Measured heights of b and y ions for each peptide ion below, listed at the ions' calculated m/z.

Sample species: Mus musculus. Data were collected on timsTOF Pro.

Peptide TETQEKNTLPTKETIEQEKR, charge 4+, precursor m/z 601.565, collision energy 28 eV
303.214	7	y2
332.145	4	b3
345.182	5	y5²⁺
359.174	7	b6²⁺
401.725	6	y6²⁺
416.196	8	b7²⁺
432.257	4	y3
452.248	8	y7²⁺
460.204	5	b4
466.720	29	b8²⁺
516.770	11	y8²⁺
523.262	11	b9²⁺
560.315	8	y4
571.788	7	b10²⁺
580.817	16	y9²⁺
589.246	7	b5
622.312	8	b11²⁺
631.341	9	y10²⁺
679.867	100	y11²⁺
686.359	5	b12²⁺
689.358	13	y5
717.341	4	b6
736.409	13	y12²⁺
750.881	3	b13²⁺
786.933	7	y13²⁺
801.404	7	b14²⁺
802.442	4	y6
831.384	4	b7
843.955	7	y14²⁺
857.947	5	b15²⁺
903.489	6	y7
908.002	2	y15²⁺
922.468	5	b16²⁺
932.432	13	b8
972.523	3	y16²⁺
1032.532	4	y8
1036.553	4	y17²⁺
1045.516	8	b9

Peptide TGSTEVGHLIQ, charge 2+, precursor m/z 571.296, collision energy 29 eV
476.199	59	b5
567.325	79	y5
666.393	60	y6
769.348	58	b8
795.436	71	y7
882.432	100	b9
896.484	44	y8
995.516	25	b10
1040.537	12	y10

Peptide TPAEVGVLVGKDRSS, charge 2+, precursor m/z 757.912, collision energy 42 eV
349.183	7	y3
399.187	100	b4
464.210	43	y4
498.256	52	b5
555.277	34	b6
592.305	51	y5
649.326	82	y6
654.346	56	b7
748.395	65	y7
767.430	89	b8
861.479	78	y8
866.498	62	b9
960.547	8	y9
1017.569	74	y10
1051.615	30	b11

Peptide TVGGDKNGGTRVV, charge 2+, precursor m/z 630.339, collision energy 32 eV
315.166	34	b4
430.193	10	b5
531.325	10	y5
588.346	100	y6
672.331	70	b7
702.389	53	y7
729.353	55	b8
830.484	25	y8
945.511	36	y9
1002.533	28	y10
1043.523	25	b11
1059.554	41	y11

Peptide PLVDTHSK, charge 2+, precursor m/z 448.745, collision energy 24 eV
310.213	15	b3
371.204	10	y3
425.239	21	b4
472.251	30	y4
526.287	6	b5
587.278	26	y5
663.346	7	b6
686.347	100	y6
750.378	8	b7
799.431	50	y7